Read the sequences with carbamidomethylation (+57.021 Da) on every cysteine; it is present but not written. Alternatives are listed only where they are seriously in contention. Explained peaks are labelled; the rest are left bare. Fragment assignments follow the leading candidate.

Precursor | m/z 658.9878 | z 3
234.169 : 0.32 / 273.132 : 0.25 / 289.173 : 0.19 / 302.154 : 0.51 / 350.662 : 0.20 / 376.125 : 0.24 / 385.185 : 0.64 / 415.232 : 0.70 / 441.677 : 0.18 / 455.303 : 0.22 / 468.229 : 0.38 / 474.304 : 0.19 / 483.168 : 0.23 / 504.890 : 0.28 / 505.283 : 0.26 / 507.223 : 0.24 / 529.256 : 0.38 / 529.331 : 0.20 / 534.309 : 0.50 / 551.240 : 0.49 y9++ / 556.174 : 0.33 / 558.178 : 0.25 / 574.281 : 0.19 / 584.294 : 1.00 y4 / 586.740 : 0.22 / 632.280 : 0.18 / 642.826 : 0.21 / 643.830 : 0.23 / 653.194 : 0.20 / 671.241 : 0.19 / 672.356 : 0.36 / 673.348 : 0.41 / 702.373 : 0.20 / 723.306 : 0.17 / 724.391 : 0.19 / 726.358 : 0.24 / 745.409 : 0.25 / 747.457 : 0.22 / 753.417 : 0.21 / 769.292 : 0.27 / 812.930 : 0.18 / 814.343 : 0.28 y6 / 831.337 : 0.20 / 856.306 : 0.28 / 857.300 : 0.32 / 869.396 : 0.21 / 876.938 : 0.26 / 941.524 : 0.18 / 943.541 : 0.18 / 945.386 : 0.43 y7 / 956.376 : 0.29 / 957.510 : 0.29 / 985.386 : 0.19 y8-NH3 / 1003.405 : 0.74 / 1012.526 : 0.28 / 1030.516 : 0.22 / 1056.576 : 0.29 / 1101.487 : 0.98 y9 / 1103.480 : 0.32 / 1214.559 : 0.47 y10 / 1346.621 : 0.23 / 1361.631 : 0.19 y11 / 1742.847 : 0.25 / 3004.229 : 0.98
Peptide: AQGPFLFLVGMDDHNWK
Estimated confidence: 0.90
Runners-up: nothing close
Modified residues: none; Formula: C92H131N23O24S; Explained intensity: 20%; Bonds covered: 6 of 16; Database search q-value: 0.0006; Protein's organism: Mus musculus

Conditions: Species: Mus musculus. Sample details: material: sperm from caudal epididymis; time: 8 weeks old; multiplexed genotypes: Tmem232 knockout and wild type. Digestion: trypsin. MS used: timsTOF Pro. The peak lists were processed by MaxQuant, which moves fragments of known charge to their 1+ m/z.